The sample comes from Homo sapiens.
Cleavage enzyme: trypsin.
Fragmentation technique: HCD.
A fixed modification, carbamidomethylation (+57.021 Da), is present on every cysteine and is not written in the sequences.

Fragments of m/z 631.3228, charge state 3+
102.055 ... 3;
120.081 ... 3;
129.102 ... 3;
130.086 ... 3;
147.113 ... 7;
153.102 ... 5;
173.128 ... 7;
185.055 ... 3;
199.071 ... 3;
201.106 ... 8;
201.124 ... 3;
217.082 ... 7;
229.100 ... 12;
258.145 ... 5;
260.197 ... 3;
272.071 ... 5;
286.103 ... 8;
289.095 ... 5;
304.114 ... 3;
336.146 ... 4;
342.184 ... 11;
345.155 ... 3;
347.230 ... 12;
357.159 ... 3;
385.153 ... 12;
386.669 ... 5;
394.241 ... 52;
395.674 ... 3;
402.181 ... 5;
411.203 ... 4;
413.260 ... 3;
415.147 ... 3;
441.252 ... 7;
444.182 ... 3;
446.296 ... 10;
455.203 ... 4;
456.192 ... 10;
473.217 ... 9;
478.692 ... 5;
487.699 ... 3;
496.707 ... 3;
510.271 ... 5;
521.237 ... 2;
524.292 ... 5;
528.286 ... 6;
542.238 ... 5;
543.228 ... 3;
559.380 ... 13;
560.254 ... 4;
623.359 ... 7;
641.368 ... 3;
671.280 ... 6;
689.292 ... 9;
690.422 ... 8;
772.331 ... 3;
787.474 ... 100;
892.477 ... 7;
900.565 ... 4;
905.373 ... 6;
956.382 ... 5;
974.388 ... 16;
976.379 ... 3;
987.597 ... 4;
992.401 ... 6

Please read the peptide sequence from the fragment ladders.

In neutral form, the 3+ precursor at m/z 631.3228 has a mass of 1890.947 Da.

Start at 19.018 (water plus a proton) and follow the y series from the C-terminus:
y1 147.113: +128.095 = K
y2 260.197: +113.084 = L/I
y3 347.230: +87.033 = S
y4 446.296: +99.066 = V
y5 559.380: +113.084 = L/I
y6 690.422: +131.042 = M
y7 787.474: +97.052 = P
y8 900.565: +113.091 = L/I
y9 987.597: +87.032 = S
From the end of the y ladder to the whole peptide (MH+): 904.36 = a gap of unknown composition

Reading from the N-terminal end, the b series starts at a proton (1.007):
b2 289.095: +288.088 = maybe C(+57.02) + Q; order not shown
b3 402.181: +113.086 = L/I
b4 473.217: +71.036 = A
b5 560.254: +87.037 = S
b6 689.292: +129.038 = E
b8 905.373: +216.081 = maybe D + T, or E + S; order not shown
b9 992.401: +87.028 = S

What the steps support is [gap 288.088]LASE[gap 216.081]SLPMLVSLK; they leave the rest open. L stands for leucine or isoleucine, which have the same mass.

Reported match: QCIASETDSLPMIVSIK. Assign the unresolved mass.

288.088 = QC(cam) (calculated 288.089)
216.081 = TD (calculated 216.075)
Its calculated mass is 1890.943 Da, and the precursor gives 1890.947.

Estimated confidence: 99%
Annotated peaks: 787.474 y7; 394.241 y7++; 974.388 b9-H2O; 559.380 y5; 229.100 int PM; 347.230 y3; 385.153 b3-NH3; 342.184 int LPM; 456.192 b4-NH3; 446.296 y4; 689.292 b6; 473.217 b4; 690.422 y6; 201.106 int PM-CO; 286.103 int TDS-H2O; 147.113 y1; 217.082 int SE; 441.252 int PMIV; 173.128 int SL-CO; 671.280 b6-H2O; 528.286 int PMIVS; 992.401 b9; 905.373 b8; 289.095 b2; 402.181 b3; 272.071 b2-NH3; 542.238 b5-H2O; 560.254 b5; 900.565 y8; 987.597 y9; 455.203 b4-H2O; 130.086 y1-NH3; 543.228 b5-NH3; 304.114 int TDS; 201.124 int SL; 772.331 b7-H2O; 129.102 y1-H2O; 260.197 y2; 102.055 E immonium; 199.071 int SE-H2O; 641.368 int PMIVSI